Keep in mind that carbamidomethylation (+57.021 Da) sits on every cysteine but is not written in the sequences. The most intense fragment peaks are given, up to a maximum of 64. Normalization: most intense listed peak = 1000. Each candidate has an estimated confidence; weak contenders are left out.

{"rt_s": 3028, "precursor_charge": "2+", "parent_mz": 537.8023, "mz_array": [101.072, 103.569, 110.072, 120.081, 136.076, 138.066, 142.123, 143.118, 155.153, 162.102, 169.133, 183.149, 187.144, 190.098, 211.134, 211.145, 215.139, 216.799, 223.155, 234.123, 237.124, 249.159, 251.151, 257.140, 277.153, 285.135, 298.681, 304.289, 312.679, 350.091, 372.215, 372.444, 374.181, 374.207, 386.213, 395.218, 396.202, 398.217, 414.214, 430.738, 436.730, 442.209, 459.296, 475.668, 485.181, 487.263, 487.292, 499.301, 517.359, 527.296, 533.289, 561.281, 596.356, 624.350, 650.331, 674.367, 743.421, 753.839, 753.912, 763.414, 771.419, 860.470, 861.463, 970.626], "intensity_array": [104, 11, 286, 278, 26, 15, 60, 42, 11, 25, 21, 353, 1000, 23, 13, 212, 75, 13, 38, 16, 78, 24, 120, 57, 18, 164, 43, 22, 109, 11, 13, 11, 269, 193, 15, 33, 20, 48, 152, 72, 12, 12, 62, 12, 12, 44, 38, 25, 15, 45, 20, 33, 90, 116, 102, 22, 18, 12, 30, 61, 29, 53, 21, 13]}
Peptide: TIPLYLHFA - 0.99
Mods: none; Elemental formula: C54H79N11O12; Theoretical neutral mass: 1073.5910 Da; Precursor error: -0.9 ppm; Matched intensity: 80%; Cleavages seen: 6 of 8; Precursor neutral mass: 1073.590 Da; Order taken from the database: T1-I2, F8-A9
Assignments:
| m/z | ion |
|---|---|
| 237.124 | y2 |
| 374.181 | y3 |
| 487.263 | y4 |
| 650.331 | y5 |
| 763.414 | y6 |
| 860.470 | y7 |
| 430.738 | y7^2 |
| 215.139 | b2 |
| 187.144 | a2 |
| 183.149 | internal IP-CO |
| 211.145 | internal IP |
| 223.155 | internal LH-CO |
| 249.159 | internal LY-CO |
| 251.151 | internal LH |
| 257.140 | internal HF-CO |
| 277.153 | internal LY |
| 285.135 | internal HF |
| 374.207 | internal PLY |
| 398.217 | internal LHF |
| 414.214 | internal YLH |
| 487.292 | internal IPLY |
| 527.296 | internal LYLH |
| 561.281 | internal YLHF |
| 624.350 | internal PLYLH |
| 771.419 | internal PLYLHF |
| 110.072 | immonium H |
| 120.081 | immonium F |
| 136.076 | immonium Y |

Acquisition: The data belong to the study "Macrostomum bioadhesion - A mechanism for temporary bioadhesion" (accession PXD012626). Material from Macrostomum lignano was analysed. Conditions of this sample: strain: DV1. The enzyme used for digestion was trypsin. MS2 spectra: HCD, acquired on Q Exactive.